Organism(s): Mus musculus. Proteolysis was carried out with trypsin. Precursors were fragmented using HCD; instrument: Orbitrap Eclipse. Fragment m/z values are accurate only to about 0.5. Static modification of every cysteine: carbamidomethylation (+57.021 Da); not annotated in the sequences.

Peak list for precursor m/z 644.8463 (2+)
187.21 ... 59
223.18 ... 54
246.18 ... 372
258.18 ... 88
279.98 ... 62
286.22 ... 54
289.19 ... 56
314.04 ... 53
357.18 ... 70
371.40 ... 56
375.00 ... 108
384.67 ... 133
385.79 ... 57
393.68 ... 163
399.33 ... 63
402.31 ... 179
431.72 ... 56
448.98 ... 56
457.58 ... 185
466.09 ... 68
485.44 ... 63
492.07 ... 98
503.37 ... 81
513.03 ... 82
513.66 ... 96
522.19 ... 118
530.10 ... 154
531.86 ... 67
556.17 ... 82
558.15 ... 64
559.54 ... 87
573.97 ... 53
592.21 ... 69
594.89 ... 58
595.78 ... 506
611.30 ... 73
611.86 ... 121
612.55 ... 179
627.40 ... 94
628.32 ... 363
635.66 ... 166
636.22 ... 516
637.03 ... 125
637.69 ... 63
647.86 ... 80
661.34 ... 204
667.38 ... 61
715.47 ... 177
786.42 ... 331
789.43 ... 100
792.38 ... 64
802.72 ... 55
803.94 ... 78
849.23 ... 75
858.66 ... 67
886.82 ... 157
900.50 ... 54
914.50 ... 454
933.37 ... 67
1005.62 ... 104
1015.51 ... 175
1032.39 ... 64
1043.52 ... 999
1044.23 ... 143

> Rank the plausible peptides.
RGLSVDSAQEVK
Conf.: very strong, 99%

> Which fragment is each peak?
246.18: y2 | 357.18: y3-H2O | 393.68: b8²⁺ | 503.37: y4 | 611.30: b6-NH3 | 628.32: b6 | 636.22: p-H2O²⁺ | 661.34: y6 | 715.47: b7 | 786.42: b8 | 914.50: b9 | 1015.51: a10 | 1043.52: b10

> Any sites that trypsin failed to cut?
n = 1; after R1.

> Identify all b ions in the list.
b6, b7, b8, b9 and b10.

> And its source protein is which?
Transformation/transcription domain-associated protein (Trrap, Q80YV3), residues 746 to 757.

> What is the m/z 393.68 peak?
The ion at m/z 393.68 is b8²⁺, corresponding to the first 8 residues (RGLSVDSA), charge 2+.